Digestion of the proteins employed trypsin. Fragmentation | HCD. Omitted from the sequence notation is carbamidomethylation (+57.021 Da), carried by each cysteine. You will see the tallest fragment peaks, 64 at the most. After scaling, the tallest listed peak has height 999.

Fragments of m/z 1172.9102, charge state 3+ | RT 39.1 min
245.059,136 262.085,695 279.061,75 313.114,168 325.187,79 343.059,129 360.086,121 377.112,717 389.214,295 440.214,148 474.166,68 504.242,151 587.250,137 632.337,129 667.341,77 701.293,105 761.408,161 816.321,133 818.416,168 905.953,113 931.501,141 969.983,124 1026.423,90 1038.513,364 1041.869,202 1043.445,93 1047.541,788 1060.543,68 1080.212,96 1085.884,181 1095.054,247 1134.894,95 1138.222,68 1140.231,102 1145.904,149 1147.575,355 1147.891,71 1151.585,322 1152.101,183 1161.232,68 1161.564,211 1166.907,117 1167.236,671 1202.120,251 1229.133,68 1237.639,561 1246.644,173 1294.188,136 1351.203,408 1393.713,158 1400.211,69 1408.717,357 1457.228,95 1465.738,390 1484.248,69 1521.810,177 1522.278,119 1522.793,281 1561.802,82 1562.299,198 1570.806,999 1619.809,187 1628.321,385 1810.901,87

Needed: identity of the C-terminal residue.
The residue is arginine (R).

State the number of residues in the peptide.
30 residues in total.

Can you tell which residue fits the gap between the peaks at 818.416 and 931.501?
Observed 113.085, residue mass 113.084, matched to leucine or isoleucine (L/I).

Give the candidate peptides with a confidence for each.
NM(ox)DPLNDNIATLLHQSSDKFVSELWKDVDR
Confidence: 0.99
Not ruled out: nothing close

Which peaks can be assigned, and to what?
245.059 b2-NH3
262.085 b2
313.114 b3-CH4SO
325.187 internal-PLN
360.086 b3-NH3
377.112 b3
389.214 y3
440.214 internal-DPLN
474.166 b4
504.242 y4
587.250 b5
632.337 y5
667.341 internal-PLNDNI
701.293 b6
761.408 y12++
816.321 b7
818.416 y6
905.953 y15++
931.501 y7
969.983 y16++
1026.423 b9-NH3
1038.513 y17++
1043.445 b9
1047.541 y27+++
1060.543 y8
1085.884 y28+++
1095.054 y18++
1134.894 y29+++
1147.575 y9
1166.907 parent-H2O+++
1167.236 parent-NH3+++
1202.120 y20++
1229.133 y21-NH3++
1237.639 y21++
1246.644 y10
1294.188 y22++
1351.203 y23++
1393.713 y11
1400.211 y24-NH3++
1408.717 y24++
1457.228 y25-NH3++
1465.738 y25++
1521.810 y12
1522.278 y26++
1561.802 y27-H2O++
1562.299 y27-NH3++
1570.806 y27++
1619.809 y13-NH3
1628.321 y28++
1810.901 y15